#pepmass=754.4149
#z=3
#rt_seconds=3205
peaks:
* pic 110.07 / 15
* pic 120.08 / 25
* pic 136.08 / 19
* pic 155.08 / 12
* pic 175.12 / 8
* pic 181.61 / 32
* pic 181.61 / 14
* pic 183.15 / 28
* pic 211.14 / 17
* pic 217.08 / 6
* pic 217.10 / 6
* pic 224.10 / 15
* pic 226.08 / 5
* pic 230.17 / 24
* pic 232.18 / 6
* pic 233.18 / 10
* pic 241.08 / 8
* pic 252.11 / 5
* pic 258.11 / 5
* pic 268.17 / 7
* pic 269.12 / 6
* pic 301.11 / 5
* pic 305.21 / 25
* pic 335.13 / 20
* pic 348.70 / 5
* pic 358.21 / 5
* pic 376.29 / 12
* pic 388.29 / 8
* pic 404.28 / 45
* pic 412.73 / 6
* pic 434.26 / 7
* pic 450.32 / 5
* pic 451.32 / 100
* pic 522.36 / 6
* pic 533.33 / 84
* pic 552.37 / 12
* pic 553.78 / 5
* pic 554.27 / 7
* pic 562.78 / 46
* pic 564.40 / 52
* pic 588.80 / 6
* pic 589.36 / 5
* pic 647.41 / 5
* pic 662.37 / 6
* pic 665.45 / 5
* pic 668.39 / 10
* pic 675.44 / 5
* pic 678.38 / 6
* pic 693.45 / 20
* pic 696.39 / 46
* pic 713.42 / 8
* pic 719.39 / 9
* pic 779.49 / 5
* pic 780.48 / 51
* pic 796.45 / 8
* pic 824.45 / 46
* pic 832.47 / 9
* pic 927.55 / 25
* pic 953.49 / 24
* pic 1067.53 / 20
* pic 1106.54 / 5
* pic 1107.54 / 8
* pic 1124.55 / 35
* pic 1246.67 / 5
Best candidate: (tmtpro)-VEYQENGPLFSELK(tmtpro), 0.99
PTMs: a TMTpro tag on the N-terminus and a TMTpro tag on K14
Elemental formula: C91[13C]14H163N19[15N]4O31
Theoretical neutral mass: 2260.2236 Da
Intensity explained: 69%
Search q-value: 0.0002
Measured neutral mass: 2260.223 Da
Residues whose order the peaks leave open: P8-L9
Ion assignments: imm F (120.08); imm Y (136.08); int GP (155.08); int PL-CO (183.15); int PL (211.14); int SE (217.08); int QE (258.11); int GPL (268.17); int NGP (269.12); int ENG (301.11); tag ion (305.21); int PLF (358.21); a1 (376.29); b1 (404.28); y1 (451.32); b2 (533.33); y2 (564.40); a3 (668.39); y3-H2O (675.44); b3-H2O (678.38); y3 (693.45); b3 (696.39); y4 (780.48); a4 (796.45); b4 (824.45); y5 (927.55); b5 (953.49); b6 (1067.53); b7-H2O (1106.54); b7-NH3 (1107.54); b7 (1124.55)
Probably mixed in: (tmtpro)-ELDGIIQDGVHNITK(tmtpro), charge 3, m/z 754.10; its peaks: y2 (552.37); b3 (662.37); y3 (665.45); b4 (719.39); y4 (779.49); b5 (832.47)

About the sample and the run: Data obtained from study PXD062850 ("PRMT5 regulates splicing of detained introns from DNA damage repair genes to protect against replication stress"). Source species: Homo sapiens. Sample details: material: Merkel cell carcinoma cells. Enzyme: trypsin. Note that the data were acquired on Orbitrap Eclipse with HCD fragmentation.